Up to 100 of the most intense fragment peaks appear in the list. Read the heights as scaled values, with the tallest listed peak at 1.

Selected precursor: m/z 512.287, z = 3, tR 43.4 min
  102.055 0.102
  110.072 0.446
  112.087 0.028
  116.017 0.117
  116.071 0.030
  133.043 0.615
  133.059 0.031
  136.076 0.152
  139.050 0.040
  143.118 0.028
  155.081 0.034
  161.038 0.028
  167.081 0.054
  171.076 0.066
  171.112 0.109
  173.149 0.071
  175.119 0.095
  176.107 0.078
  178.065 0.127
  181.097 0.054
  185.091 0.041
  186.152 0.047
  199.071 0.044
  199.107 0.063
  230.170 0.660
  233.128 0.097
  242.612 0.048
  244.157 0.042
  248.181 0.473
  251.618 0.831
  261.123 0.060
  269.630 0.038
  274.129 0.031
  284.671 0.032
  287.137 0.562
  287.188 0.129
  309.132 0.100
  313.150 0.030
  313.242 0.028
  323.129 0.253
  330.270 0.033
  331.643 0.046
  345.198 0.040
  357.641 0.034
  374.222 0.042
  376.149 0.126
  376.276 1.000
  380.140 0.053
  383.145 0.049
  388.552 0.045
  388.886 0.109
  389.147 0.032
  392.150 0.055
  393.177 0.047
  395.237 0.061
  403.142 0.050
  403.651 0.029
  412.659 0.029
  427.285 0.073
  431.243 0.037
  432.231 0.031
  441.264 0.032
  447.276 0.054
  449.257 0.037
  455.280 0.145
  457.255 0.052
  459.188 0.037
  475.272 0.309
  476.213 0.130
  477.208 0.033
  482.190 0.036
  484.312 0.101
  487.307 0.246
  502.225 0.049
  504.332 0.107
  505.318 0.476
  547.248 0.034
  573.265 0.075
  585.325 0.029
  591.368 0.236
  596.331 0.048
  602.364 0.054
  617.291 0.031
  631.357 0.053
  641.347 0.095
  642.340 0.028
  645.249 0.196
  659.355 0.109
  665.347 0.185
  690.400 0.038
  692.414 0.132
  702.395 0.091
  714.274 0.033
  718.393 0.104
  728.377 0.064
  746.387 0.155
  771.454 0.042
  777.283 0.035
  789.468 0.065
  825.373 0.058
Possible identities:
* (+229.16)-SGTPSSPTSQK(+229.16) (prob. 99%)
Calculated mass: 1533.8404 Da; Intensity explained: 31%; Bonds covered: 8 of 10; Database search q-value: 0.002; Protein's organism: Canis lupus; Observed mass: 1533.839 Da
Peaks accounted for: 230.170: intact tag, 244.157: y2-NH3++, 374.222: b2+, 376.276: y1+, 395.237: y5++, 447.276: a3+, 457.255: b3-H2O+, 475.272: b3+, 487.307: y2-NH3+, 504.332: y2+, 591.368: y3+, 631.357: a5+, 641.347: b5-H2O+, 659.355: b5+, 692.414: y4+, 718.393: a6+, 728.377: b6-H2O+, 746.387: b6+, 771.454: y5-H2O+, 789.468: y5+

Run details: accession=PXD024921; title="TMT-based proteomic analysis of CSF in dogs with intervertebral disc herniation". The sample was sourced from Canis lupus familiaris. The sample: material: cerebrospinal fluid; multiplexed groups: intervertebral disc herniation and healthy control, with pooled internal standard. Protease: trypsin. Note that the instrument was Q Exactive Plus.